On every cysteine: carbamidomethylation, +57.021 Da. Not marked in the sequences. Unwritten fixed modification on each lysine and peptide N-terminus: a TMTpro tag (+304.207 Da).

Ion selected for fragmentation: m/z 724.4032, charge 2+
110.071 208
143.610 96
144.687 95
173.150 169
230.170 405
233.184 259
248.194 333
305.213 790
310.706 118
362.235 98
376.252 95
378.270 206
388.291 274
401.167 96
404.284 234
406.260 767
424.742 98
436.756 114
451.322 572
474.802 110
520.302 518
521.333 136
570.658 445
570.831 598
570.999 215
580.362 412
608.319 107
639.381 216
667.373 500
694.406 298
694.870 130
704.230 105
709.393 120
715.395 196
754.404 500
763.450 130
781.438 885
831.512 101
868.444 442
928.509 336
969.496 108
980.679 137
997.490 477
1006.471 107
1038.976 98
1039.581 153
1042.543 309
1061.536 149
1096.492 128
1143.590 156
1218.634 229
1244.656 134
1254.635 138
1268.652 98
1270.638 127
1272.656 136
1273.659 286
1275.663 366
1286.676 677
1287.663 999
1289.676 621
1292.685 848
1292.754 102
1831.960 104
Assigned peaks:
ion	m/z
y4	781.44
whole tag	305.21
b1	406.26
y1	451.32
b2	520.30
b3	667.37
b4	754.40
b6	997.49
b5	868.44
y2	580.36
y5	928.51
y6	1042.54
y3	694.41
a3	639.38
a1	378.27
parent-H2O^2	715.40
a6	969.50
Shortlist:
* TNFSNEK	confident, 99%
Mods: only the fixed ones | Formula: C51[13C]14H104N12[15N]4O20 | Theoretical neutral mass: 1446.7964 Da | Error: -3.1 ppm | Bond coverage: 6 of 6 | From protein: Acylphosphatase-2 (ACYP2, P14621) | Location: 79-85 | Protein's organism: Homo sapiens | Observed mass: 1446.792 Da

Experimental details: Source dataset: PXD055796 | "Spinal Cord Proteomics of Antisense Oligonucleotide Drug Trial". In terms of species, the sample is from Homo sapiens. Conditions of this sample: run type: fraction series; material: spinal cord tissue; extract: high-pH reversed-phase peptide fraction; fraction: 86. Peptides were generated by digestion with trypsin. For these measurements the instrument was Orbitrap Astral and fragmentation was done by HCD.